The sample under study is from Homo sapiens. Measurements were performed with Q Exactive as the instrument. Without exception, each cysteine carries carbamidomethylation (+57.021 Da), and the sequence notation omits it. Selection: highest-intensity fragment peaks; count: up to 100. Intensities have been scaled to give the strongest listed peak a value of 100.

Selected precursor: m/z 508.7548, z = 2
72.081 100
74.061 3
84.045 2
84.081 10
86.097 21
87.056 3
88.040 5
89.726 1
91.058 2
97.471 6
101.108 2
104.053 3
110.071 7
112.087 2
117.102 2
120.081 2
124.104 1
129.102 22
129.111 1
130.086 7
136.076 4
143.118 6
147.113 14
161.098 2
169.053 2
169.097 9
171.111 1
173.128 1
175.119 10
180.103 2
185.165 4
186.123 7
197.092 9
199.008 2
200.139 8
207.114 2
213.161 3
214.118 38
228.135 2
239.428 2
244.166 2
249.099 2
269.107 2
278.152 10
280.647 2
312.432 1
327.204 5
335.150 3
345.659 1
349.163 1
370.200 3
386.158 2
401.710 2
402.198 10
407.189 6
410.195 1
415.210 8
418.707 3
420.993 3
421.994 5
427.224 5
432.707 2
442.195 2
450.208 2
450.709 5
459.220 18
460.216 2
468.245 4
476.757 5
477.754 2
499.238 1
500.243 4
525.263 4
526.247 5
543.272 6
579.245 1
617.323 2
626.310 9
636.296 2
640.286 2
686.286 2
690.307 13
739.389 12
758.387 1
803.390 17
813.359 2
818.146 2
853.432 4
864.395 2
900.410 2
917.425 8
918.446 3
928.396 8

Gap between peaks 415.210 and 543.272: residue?
A residue mass of 128.059, that of glutamine (Q), matches the observed gap of 128.062.

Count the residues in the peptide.
Length: 8 residues.

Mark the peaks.
mz,ion
147.113,y1 +K
278.152,y2 +M
415.210,y3 +H
543.272,y4 +Q
690.307,y5 +M[Oxidation]
345.659,y5 2+
803.390,y6 +L
402.198,y6 2+
917.425,y7 +N
459.220,y7 2+
214.118,b2 +VN
327.204,b3 +L
129.102,y1-H2O
130.086,y1-NH3
525.263,y4-H2O
526.247,y4-NH3
626.310,y5-CH4SO
739.389,y6-CH4SO
370.200,y6-CH4SO 2+
853.432,y7-CH4SO
900.410,y7-NH3
427.224,y7-CH4SO 2+
450.709,y7-NH3 2+
197.092,b2-NH3
186.123,a2
476.757,p-CH4SO 2+
500.243,p-NH3 2+
200.139,int(NL-CO)
228.135,int(NL)
269.107,int(HM)
72.081,immonium V
84.045,immonium Q-NH3
84.081,immonium K-NH3
86.097,immonium L/I
87.056,immonium N
101.108,immonium K
104.053,immonium M
110.071,immonium H

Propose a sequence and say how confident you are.
VNLM[Oxidation]QHMK
ID confidence: 99%

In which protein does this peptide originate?
Fanconi anemia group I protein (FANCI, Q9NVI1), residues 1273 to 1280.

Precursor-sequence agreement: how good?
A theoretical m/z of 508.7544 puts the error at +0.7 ppm.

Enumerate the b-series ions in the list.
b2 and b3.

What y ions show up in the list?
y1, y2, y3, y4, y5, y6 and y7.